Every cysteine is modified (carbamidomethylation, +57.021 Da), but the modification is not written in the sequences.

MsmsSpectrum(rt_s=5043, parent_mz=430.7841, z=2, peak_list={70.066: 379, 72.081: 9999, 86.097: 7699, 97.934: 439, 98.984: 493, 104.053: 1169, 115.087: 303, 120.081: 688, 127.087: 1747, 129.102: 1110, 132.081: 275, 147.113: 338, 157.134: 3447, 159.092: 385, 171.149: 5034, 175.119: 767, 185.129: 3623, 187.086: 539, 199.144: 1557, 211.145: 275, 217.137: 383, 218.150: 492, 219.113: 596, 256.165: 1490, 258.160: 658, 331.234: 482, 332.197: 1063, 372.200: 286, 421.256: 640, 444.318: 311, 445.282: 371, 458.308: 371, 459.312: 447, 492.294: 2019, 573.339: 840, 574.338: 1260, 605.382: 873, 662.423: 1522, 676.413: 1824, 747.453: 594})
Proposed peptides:
* VVAFLLAK (0.99)
Modifications: none
Calculated mass: 859.5531 Da
Matched intensity: 68%
Cleavages seen: 5 of 7
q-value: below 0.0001
From protein: Maestro heat-like repeat-containing protein family member 1 (NEMVEDRAFT_v1g89449, A7RPZ1)
Residues: 250-257
Organism: Nematostella vectensis
Order not fixed by the main ion series: A3-F4
Peak assignments: 72.081 = imm. V; 86.097 = imm. L/I; 120.081 = imm. F; 129.102 = y1-18; 147.113 = y1; 157.134 = internal LA-28; 171.149 = a2; 185.129 = internal LA; 199.144 = b2; 218.150 = y2; 219.113 = internal AF; 331.234 = y3; 332.197 = internal AFL; 444.318 = y4; 445.282 = internal AFLL; 662.423 = y6

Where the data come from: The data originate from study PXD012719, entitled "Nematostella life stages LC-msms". The sample material stems from Nematostella vectensis. The protease here was trypsin. The instrument in this experiment was Q Exactive; ions were fragmented by HCD.